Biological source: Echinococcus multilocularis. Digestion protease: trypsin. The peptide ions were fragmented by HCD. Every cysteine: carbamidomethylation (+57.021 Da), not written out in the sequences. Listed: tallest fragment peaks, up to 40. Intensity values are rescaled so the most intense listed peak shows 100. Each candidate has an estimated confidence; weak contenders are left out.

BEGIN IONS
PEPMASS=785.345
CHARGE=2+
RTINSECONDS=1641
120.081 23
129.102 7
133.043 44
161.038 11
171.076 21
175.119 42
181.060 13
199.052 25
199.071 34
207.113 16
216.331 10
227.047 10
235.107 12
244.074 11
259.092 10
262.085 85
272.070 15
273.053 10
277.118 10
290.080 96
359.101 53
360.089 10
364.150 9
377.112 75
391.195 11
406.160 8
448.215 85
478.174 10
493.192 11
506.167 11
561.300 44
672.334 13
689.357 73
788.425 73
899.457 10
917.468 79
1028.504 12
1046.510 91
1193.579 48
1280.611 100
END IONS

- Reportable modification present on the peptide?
  Negative.

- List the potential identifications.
  * CESFEEVQIGSER	0.99

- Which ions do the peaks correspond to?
  imm. F = 120.08 | a1 = 133.04 | y1 = 175.12 | internal SF-28 = 207.11 | internal SF = 235.11 | internal EE = 259.09 | a2 = 262.09 | b2-18 = 272.07 | internal FE = 277.12 | b2 = 290.08 | b3-18 = 359.10 | internal ESF = 364.15 | b3 = 377.11 | y3 = 391.20 | internal FEE = 406.16 | y4 = 448.22 | internal ESFE = 493.19 | b4-18 = 506.17 | y5 = 561.30 | y6-17 = 672.33 | y6 = 689.36 | y7 = 788.43 | y8-18 = 899.46 | y8 = 917.47 | y9-18 = 1028.50 | y9 = 1046.51 | y10 = 1193.58 | y11 = 1280.61

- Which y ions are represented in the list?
  y1, y3, y4, y5, y6, y7, y8, y9, y10 and y11.

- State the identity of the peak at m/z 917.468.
  m/z 917.468 is labelled y8, which refers to the last 8 residues (EVQIGSER), charge 1+.

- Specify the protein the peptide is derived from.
  T-complex protein 1 subunit eta (EmuJ_000576700, A0A068Y841), residues 345 to 357.

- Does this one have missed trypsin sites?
  Missed sites: 0.